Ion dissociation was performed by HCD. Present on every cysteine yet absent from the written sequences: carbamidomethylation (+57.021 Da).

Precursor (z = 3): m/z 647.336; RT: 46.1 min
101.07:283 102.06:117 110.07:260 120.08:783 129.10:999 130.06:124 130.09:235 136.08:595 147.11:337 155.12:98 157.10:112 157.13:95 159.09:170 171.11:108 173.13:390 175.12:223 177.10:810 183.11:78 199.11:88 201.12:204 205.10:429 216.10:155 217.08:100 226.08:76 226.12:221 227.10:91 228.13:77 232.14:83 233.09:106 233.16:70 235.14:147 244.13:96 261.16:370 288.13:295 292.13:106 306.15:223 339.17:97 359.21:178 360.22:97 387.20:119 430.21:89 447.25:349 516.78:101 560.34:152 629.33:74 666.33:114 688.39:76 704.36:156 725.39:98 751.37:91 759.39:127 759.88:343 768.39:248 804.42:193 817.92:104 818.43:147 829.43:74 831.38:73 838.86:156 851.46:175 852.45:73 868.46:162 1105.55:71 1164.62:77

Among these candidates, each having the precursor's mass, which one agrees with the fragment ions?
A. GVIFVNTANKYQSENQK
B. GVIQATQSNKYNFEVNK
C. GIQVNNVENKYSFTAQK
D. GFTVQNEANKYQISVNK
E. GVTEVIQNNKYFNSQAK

Answer: D (GFTVQNEANKYQISVNK).

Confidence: 99%
Labelled peaks: 147.11 [y1], 261.16 [y2], 360.22 [y3], 447.25 [y4], 560.34 [y5], 688.39 [y6], 851.46 [y7], 1164.62 [y10], 704.36 [y12²⁺], 768.39 [y13²⁺], 817.92 [y14²⁺], 868.46 [y15²⁺], 205.10 [b2], 306.15 [b3], 129.10 [y1-H2O], 130.09 [y1-NH3], 244.13 [y2-NH3], 759.39 [y13-H2O²⁺], 759.88 [y13-NH3²⁺], 288.13 [b3-H2O], 387.20 [b4-H2O], 177.10 [a2], 173.13 [int TV-CO], 183.11 [int TV-H2O], 201.12 [int TV], 228.13 [int VQ], 292.13 [int YQ], 101.07 [immonium Q], 102.06 [immonium E], 120.08 [immonium F], 136.08 [immonium Y], 818.43 [y14²⁺+i]